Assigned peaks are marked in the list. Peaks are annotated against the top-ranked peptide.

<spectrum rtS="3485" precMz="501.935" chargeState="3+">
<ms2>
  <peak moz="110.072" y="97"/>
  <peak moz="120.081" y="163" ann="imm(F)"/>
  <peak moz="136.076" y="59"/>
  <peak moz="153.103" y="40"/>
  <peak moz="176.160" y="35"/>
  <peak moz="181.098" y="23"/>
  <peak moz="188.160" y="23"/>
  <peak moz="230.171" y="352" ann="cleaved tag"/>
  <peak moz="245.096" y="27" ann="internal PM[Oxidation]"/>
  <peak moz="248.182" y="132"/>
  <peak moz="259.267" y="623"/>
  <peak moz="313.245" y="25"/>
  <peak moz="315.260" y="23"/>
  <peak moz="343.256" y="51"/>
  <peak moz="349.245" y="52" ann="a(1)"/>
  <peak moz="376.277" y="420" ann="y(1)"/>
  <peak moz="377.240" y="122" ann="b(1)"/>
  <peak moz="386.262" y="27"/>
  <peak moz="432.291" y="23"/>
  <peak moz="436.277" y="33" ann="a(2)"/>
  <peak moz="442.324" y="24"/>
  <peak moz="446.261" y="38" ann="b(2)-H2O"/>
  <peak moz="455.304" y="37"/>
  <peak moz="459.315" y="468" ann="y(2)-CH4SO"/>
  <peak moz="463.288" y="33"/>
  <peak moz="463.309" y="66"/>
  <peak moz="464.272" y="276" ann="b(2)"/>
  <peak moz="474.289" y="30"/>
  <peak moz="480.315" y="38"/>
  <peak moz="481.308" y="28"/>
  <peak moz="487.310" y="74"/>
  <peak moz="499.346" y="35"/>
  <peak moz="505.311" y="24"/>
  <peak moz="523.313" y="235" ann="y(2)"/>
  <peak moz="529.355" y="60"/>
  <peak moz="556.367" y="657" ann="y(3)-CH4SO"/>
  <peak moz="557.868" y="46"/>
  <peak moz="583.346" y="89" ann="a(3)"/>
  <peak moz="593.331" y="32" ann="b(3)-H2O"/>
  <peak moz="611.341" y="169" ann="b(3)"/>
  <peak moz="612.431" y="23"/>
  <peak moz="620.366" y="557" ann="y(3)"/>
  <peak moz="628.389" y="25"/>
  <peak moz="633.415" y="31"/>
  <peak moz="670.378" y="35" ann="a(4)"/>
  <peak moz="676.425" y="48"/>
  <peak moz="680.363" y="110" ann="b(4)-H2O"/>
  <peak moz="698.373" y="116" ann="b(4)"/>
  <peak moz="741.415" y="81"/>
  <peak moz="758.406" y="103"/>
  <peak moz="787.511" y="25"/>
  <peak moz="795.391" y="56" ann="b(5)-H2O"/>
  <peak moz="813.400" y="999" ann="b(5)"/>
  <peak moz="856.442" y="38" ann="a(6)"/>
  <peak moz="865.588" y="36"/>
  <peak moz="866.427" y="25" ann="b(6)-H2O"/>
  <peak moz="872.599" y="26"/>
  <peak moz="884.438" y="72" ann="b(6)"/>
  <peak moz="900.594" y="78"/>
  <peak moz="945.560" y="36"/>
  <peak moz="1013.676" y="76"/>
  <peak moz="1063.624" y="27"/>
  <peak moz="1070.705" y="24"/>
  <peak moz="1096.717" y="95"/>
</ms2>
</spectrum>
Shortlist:
#1 [TMT6plex]-FSFSDAPM[Oxidation]K[TMT6plex]	99%
Modifications: a TMT 6/10/11-plex tag on the N-terminus, oxidation on M8 and a TMT 6/10/11-plex tag on K9
Calculated mass: 1502.7845 Da
Intensity explained: 68%
Backbone bonds with an ion: 8 of 8
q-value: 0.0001
Protein's organism: Bacillus subtilis
Observed mass: 1502.783 Da
Order not shown by the fragments: none

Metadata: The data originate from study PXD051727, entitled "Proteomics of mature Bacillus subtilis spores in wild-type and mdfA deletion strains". The biological material was derived from Bacillus subtilis PY79. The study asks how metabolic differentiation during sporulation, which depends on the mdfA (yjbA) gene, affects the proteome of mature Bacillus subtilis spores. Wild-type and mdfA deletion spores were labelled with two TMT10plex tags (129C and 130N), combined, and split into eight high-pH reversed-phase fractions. Conditions of this sample: strain: PY79; material: mature spores; extract: high pH reversed-phase peptide fraction; fraction: 6. The protein sample was treated with trypsin for digestion. Mass spectrometer used: Orbitrap Fusion.